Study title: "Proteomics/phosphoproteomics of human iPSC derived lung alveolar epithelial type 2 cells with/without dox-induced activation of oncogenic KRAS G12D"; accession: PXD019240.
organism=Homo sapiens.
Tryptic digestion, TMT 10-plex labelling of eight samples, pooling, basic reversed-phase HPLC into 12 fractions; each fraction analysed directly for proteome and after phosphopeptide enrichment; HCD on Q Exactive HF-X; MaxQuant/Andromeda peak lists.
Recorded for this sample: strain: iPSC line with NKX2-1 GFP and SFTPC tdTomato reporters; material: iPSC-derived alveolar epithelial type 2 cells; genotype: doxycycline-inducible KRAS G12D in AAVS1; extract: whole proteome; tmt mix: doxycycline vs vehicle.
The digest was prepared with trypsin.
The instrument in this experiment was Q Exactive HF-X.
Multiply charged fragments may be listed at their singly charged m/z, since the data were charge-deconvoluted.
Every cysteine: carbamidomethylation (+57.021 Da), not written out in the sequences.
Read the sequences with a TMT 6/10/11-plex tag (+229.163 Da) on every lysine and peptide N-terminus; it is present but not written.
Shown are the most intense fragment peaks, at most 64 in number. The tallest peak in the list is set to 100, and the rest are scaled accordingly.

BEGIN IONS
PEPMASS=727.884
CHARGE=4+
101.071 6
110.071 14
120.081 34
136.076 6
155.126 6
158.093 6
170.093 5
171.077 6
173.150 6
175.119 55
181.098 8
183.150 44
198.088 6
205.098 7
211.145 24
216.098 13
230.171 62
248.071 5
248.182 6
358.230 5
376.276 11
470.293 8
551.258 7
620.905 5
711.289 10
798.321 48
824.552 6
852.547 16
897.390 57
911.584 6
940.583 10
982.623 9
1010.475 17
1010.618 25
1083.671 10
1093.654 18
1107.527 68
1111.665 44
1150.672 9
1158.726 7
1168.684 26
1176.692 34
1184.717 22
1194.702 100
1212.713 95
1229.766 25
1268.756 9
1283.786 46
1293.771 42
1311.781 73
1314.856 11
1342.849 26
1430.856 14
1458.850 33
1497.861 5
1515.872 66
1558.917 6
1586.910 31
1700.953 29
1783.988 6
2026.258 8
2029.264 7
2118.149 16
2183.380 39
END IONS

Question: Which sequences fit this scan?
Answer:
* QKHSATTVFGANTPIVSCNFDR [confident]

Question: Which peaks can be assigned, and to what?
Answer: 1194.702 [b7-H2O], 1212.713 [b7], 1311.781 [b8], 1107.527 [y9], 1515.872 [b10], 230.171 [intact tag], 897.390 [y7], 175.119 [y1], 798.321 [y6], 1283.786 [a8], 183.150 [internal-PI-CO], 1111.665 [b6], 1293.771 [b8-H2O], 120.081 [F immonium], 1458.850 [b9], 1586.910 [b11], 1700.953 [b12], 1010.618 [b5], 211.145 [internal-PI], 1184.717 [a7], 1093.654 [b6-H2O], 1010.475 [y8], 852.547 [b3], 110.071 [H immonium], 1430.856 [a9], 216.098 [internal-NT], 1083.671 [a6], 711.289 [y5], 982.623 [a5], 470.293 [b4++], 205.098 [internal-FG], 551.258 [y4], 1558.917 [a11], 198.088 [internal-NT-H2O], 101.071 [Q immonium], 158.093 [y1-NH3], 824.552 [a3], 1783.988 [b13-H2O], 248.071 [internal-SC], 358.230 [b1], 1497.861 [b10-H2O]

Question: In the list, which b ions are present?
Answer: b1, b3, b4, b5, b6, b7, b8, b9, b10, b11 and b12.

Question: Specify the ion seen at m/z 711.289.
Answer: The signal at m/z 711.289 is annotated y5: the last 5 residues (CNFDR), charge 1+.